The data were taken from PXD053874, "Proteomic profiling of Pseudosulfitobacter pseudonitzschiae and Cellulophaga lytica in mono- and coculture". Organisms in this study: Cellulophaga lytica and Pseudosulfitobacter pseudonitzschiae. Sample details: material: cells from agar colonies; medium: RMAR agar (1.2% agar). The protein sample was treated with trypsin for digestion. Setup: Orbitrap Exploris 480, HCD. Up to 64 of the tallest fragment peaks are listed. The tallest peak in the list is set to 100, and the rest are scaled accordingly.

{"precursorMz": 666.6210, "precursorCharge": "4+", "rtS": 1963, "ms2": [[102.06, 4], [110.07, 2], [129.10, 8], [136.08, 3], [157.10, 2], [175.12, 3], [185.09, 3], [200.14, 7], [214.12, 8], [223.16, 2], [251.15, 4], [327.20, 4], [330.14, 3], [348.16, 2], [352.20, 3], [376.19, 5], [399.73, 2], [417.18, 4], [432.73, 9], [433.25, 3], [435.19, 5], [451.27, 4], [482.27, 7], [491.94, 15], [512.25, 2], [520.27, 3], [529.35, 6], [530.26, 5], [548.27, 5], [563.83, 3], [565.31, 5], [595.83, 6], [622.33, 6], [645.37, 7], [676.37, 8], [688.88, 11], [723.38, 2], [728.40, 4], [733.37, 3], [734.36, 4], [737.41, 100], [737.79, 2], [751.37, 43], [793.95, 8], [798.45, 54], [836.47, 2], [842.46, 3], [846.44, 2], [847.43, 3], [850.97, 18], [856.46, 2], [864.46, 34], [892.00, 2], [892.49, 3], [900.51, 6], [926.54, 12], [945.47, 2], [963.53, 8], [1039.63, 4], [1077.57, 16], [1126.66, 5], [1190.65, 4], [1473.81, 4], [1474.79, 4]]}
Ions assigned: y1 175.12, y5 529.35, y8 798.45, y8++ 399.73, y9 926.54, y10 1039.63, y11 1126.66, y11++ 563.83, y12++ 645.37, y13++ 688.88, y14 1473.81, y14++ 737.41, y14+++ 491.94, y15++ 793.95, y16++ 850.97, y17++ 900.51, b2 251.15, b3 352.20, b4 451.27, b5 565.31, b6 622.33, b7 751.37, b7++ 376.19, b8 864.46, b8++ 432.73, b9 963.53, b9++ 482.27, b10 1077.57, b11 1190.65, b11++ 595.83, y14-H2O++ 728.40, y16-NH3++ 842.46, y17-NH3++ 892.00, b8-H2O 846.44, b8-NH3 847.43, a2 223.16, a7 723.38, a8 836.47, internal-VG-CO 129.10, internal-VG 157.10, internal-PS 185.09, internal-VN 214.12, internal-LVN 327.20, internal-PSY-H2O 330.14, internal-PSY 348.16, internal-PSYS 435.19, internal-PSYSL 548.27, internal-PSYSLK 676.37, immonium E 102.06, immonium H 110.07, immonium Y 136.08
Call: HITVNGELVNIPSYSLKPGDVVGVR
Reliability: 99%
PTMs: none; Chemical formula: C119H195N33O36; Theoretical neutral mass: 2662.4442 Da; Mass error: +4.0 ppm; Bonds covered: 18 of 24; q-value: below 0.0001; Order taken from the database: H1-I2, P18-D20, V21-V24